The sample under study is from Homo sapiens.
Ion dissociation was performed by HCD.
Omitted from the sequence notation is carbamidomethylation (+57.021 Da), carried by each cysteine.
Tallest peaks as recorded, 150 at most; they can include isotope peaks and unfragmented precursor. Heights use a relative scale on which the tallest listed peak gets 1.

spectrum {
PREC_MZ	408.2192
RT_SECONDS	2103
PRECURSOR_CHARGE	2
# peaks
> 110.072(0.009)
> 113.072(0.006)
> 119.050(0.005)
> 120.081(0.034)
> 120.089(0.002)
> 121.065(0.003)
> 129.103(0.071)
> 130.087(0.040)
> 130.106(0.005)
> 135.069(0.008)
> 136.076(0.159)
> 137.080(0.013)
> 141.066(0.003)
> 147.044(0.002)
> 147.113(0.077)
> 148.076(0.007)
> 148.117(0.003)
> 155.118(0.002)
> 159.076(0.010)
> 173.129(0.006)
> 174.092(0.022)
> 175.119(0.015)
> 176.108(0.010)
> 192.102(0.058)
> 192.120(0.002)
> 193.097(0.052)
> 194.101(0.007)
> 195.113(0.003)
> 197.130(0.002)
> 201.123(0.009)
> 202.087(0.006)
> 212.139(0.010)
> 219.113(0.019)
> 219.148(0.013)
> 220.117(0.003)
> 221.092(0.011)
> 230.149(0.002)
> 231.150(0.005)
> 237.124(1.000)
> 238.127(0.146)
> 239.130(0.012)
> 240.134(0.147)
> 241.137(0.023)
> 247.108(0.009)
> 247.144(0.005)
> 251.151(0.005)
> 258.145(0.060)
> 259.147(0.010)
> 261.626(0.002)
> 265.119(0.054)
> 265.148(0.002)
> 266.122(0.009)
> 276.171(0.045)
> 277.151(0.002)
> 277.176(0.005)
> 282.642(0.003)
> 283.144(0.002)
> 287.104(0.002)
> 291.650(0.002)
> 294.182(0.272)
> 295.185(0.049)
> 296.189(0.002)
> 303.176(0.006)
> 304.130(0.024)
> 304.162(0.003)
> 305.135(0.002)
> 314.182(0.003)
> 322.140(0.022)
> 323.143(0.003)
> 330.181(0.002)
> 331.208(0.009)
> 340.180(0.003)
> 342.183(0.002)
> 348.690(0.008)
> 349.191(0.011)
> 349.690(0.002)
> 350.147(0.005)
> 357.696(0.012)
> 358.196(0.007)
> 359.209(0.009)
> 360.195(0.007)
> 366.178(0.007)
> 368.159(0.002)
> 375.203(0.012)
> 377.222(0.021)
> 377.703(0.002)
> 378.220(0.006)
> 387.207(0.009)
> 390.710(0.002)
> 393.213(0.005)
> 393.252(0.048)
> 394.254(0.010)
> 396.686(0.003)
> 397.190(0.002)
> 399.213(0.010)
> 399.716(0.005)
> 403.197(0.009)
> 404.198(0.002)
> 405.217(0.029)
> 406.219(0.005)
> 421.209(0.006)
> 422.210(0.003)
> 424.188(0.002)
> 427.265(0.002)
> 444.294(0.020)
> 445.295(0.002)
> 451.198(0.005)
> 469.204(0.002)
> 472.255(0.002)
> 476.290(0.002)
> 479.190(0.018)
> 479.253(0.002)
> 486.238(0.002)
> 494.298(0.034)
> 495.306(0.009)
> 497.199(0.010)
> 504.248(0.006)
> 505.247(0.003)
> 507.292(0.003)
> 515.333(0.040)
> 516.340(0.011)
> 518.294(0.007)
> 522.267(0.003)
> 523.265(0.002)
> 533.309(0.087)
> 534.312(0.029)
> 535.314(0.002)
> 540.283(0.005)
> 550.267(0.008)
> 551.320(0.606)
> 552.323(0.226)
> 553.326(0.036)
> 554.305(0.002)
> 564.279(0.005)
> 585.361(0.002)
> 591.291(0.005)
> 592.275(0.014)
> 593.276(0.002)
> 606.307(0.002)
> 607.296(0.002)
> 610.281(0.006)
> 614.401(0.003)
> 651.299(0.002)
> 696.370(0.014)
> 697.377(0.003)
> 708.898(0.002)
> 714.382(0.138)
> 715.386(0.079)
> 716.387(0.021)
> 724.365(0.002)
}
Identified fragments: y1 +K = 147.113, y2 +F = 294.182, y3 +V = 393.252, y4 +T = 494.298, y5 +G = 551.320, y6 +Y = 714.382, y6 2+ = 357.696, b2 +TY = 265.119, b3 +G = 322.140, y1-H2O = 129.103, y1-NH3 = 130.087, y2-H2O = 276.171, y4-H2O = 476.290, y5-H2O = 533.309, y6-H2O = 696.370, y6-H2O 2+ = 348.690, b2-H2O = 247.108, b3-H2O = 304.130, b5-H2O = 504.248, a2 = 237.124, p-H2O 2+ = 399.213, GT-H2O internal = 141.066, GT internal = 159.076, TV-CO internal = 173.129, YG-CO internal = 193.097, TV internal = 201.123, VF-CO internal = 219.148, YG internal = 221.092, GTV-H2O internal = 240.134, VF internal = 247.144, GTV internal = 258.145, GTVF internal = 405.217, YGTV internal = 421.209, Imm-F = 120.081, Imm-Y = 136.076, y1-H2O iso1 = 130.106, Imm-Y iso1 = 137.080, y1 iso1 = 148.117, YG-CO internal iso1 = 194.101, a2 iso1 = 238.127, a2 iso2 = 239.130, GTV-H2O internal iso1 = 241.137, GTV internal iso1 = 259.147, b2 iso1 = 266.122, y2-H2O iso1 = 277.176, y2 iso1 = 295.185, y2 iso2 = 296.189, b3-H2O iso1 = 305.135, b3 iso1 = 323.143, y6 2+ iso1 = 358.196, y3 iso1 = 394.254, p-H2O 2+ iso1 = 399.716, GTVF internal iso1 = 406.219, YGTV internal iso1 = 422.210, y4 iso1 = 495.306, b5-H2O iso1 = 505.247, y5-H2O iso1 = 534.312, y5-H2O iso2 = 535.314, y5 iso1 = 552.323, y5 iso2 = 553.326, y6-H2O iso1 = 697.377, y6 iso1 = 715.386, y6 iso2 = 716.387
Peptide: TYGTVFK
Confidence in the match: high, 99%
PTMs: none; Monoisotopic mass: 814.4225 Da; Matched intensity: 87%; Protein: Cyclin-dependent kinase 5 (CDK5, Q00535); Position in protein: 14-20; Protein's organism: Homo sapiens; Observed mass: 814.424 Da; Stretches of unproven order: none